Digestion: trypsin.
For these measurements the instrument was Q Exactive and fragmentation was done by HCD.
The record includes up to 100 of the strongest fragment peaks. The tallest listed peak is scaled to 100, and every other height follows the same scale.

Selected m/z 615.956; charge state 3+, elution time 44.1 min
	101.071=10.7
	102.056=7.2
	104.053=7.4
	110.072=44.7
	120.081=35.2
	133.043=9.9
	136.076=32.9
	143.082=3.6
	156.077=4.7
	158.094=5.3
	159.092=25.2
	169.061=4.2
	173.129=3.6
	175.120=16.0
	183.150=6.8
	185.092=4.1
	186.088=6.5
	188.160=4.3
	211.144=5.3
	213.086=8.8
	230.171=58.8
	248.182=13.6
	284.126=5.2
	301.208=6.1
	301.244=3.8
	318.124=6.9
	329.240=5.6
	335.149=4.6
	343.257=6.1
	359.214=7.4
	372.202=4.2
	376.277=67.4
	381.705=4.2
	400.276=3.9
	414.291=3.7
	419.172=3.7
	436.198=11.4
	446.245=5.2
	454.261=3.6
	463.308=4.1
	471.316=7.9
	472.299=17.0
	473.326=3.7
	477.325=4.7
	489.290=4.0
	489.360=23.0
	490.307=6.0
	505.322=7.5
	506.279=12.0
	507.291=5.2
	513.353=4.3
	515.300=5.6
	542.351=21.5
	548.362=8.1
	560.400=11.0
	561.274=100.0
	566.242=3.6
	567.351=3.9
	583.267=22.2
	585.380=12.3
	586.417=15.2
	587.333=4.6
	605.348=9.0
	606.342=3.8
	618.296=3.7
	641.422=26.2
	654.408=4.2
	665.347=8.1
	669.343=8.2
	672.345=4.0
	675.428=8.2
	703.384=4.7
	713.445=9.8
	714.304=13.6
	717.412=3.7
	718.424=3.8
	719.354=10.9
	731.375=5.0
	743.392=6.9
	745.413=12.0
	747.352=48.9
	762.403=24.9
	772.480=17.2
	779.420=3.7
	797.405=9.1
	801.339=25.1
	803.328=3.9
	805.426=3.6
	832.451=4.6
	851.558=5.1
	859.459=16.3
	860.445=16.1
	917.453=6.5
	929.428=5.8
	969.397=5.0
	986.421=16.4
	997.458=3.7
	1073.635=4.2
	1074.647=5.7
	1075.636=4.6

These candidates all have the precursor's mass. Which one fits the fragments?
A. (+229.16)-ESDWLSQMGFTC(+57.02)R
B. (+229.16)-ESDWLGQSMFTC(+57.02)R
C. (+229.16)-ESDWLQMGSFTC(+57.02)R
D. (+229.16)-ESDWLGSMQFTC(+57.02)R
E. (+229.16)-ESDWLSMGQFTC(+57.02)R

B fits best. Matched b and y ions per candidate: 10 for A, 13 for B, 10 for C, 11 for D and 10 for E.

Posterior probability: 0.99
Fragment assignments:
101.07,immonium Q
102.06,immonium E
104.05,immonium M
120.08,immonium F
133.04,immonium C(cam)
158.09,y1-NH3
159.09,immonium W
175.12,y1
230.17,whole tag
318.12,y2-NH3
335.15,y2
359.21,b1
419.17,y3-NH3
436.20,y3
446.25,b2
561.27,b3
566.24,y4-NH3
583.27,y4
714.30,y5
719.35,a4
747.35,b4
801.34,y6
860.45,b5
917.45,b6
969.40,y8-NH3
986.42,y8
Likely interfering peptide: (+229.16)-LEIC(+57.02)NLTPDALK(+229.16) (3+, m/z 615.69): y1 376.28, b2 472.30, y2 489.36, y3 560.40, b3 585.38, y4 675.43, b4 745.41, y5 772.48, b5 859.46